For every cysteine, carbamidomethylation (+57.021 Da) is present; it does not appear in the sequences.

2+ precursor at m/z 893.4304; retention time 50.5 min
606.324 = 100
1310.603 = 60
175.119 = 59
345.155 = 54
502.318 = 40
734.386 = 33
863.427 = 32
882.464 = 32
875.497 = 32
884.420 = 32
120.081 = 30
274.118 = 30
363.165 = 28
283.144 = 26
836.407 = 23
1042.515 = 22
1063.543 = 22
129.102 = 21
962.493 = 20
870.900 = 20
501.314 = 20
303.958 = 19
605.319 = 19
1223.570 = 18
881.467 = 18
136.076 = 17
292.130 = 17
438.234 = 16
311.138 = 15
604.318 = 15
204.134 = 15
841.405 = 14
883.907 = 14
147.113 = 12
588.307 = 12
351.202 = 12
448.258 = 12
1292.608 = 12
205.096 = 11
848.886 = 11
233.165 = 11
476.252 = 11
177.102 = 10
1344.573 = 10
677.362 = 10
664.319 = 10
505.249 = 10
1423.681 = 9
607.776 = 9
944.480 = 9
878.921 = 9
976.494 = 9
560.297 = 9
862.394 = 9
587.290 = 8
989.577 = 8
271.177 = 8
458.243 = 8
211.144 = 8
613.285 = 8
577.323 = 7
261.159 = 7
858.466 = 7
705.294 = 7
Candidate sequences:
1. GFSAISCTVEGAPASFGK 0.99
Modifications: only the fixed ones | Formula: C78H120N20O26S | Calculated monoisotopic mass: 1784.8403 Da | Matched intensity: 53% | Bonds covered: 15 of 17 | Residues whose order the peaks leave open: G1-F2, P13-A14
Annotated peaks:
F immonium: 120.08
y1-18: 129.10
y1: 147.11
a2: 177.10
y2: 204.13
b2: 205.10
b3-18: 274.12
b3: 292.13
b4-18: 345.16
y3: 351.20
b4: 363.17
y4: 438.23
a5: 448.26
b5-18: 458.24
b5: 476.25
y6-18: 588.31
y6: 606.32
y7: 677.36
y8: 734.39
y9: 863.43
prec-18^2+: 884.42
y10-18: 944.48
y10: 962.49
y11: 1063.54
y12: 1223.57
y13: 1310.60
y14: 1423.68

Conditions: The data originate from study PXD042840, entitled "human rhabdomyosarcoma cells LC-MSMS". The sample was taken from Homo sapiens. Sample details: strain: RD cell line; EV-A71 strain H; material: cells; medium: DMEM with 2% FBS; treatment: EV-A71 infection + vehicle (PBS); dose: MOI 0.01; time: 24 h. Protease used: trypsin. MS/MS on Q Exactive HF, fragmentation by HCD.